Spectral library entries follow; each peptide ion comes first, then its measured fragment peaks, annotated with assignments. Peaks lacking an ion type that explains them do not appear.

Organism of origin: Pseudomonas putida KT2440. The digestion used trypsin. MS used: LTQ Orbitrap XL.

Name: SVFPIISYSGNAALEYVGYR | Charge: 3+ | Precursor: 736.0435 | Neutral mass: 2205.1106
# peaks
159.112 504 = a2
175.119 216 = y1
183.149 203 = int PI-CO
187.108 456 = b2
211.143 298 = int PI
324.227 102 = int PII
338.183 50 = y2
395.204 505 = y3
494.271 371 = y4
657.329 817 = y5
786.375 1000 = y6
899.459 918 = y7
970.503 530 = y8
1299.635 145 = y12
P(correct): 0.99

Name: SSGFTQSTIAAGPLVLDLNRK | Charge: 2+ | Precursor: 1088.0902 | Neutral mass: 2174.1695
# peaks
530.339 230 = y4
645.367 96 = y5
758.445 181 = y6
891.415 80 = b9-H2O
1067.659 257 = y9
1079.085 43 = prec-H2O 2+
1079.586 158 = prec-NH3 2+
1124.677 836 = y10
1195.719 612 = y11
1266.749 1000 = y12
1379.841 351 = y13
1480.873 269 = y14
1567.914 322 = y15
P(correct): 0.99